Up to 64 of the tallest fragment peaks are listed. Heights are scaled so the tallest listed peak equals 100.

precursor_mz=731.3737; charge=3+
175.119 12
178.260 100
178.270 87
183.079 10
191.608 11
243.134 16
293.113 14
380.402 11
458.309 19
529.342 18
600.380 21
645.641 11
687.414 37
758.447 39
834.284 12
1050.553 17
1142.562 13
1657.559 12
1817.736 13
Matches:
#1 LEDSDVQLLEYEASAAGLIR, 90%
PTMs: none
Formula: C95H154N24O35
Error: -0.7 ppm
Explained intensity: 44%
Bonds covered: 8 of 19
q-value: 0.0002
Observed mass: 2191.099 Da
Ions assigned: y8 758.447 | y7 687.414 | y6 600.380 | y4 458.309 | y5 529.342 | y10 1050.553 | b2 243.134 | int. EY 293.113 | b10 1142.562 | y1 175.119

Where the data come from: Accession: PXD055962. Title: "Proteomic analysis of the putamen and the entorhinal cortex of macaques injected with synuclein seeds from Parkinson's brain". Proteins were proteolysed with trypsin. The measurements used Orbitrap Fusion Lumos as the mass spectrometer and HCD for fragmentation.